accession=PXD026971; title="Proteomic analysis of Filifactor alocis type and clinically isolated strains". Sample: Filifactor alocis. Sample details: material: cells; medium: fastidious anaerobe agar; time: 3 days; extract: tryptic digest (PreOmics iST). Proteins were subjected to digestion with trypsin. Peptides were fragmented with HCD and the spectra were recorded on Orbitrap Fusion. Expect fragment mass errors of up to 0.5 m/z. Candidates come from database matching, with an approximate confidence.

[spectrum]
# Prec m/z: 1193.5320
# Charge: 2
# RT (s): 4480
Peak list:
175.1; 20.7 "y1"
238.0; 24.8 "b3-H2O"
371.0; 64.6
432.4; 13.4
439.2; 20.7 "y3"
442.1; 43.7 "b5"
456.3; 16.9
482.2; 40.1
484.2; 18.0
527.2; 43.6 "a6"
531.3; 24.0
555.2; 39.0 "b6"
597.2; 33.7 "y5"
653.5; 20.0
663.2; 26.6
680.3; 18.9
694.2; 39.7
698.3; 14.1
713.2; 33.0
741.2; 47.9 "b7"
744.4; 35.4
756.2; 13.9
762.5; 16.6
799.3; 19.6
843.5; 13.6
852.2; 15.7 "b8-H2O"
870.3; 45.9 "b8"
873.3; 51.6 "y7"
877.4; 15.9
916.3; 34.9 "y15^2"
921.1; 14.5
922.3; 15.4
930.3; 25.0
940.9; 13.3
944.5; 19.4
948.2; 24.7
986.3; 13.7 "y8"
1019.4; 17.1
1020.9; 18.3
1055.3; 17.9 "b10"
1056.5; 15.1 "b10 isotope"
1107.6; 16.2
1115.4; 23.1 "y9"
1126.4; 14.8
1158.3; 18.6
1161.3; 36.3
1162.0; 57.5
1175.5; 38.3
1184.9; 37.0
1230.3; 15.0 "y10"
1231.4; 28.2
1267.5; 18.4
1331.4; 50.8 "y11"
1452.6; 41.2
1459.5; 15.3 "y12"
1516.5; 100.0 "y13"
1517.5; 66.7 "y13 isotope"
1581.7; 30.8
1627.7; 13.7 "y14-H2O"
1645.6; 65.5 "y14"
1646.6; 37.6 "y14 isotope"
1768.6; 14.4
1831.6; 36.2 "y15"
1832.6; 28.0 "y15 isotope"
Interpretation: APSADLWEGQTDEIEM(ox)GTTYR
Certainty: 0.99
Calculated monoisotopic mass: 2385.0431 Da | Precursor mass error: +2.7 ppm | Bond coverage: 13 of 20 | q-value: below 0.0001 | From protein: NH(3)-dependent NAD(+) synthetase (nadE, D6GQG6) | Taxon: Filifactor alocis | Observed mass: 2385.049 Da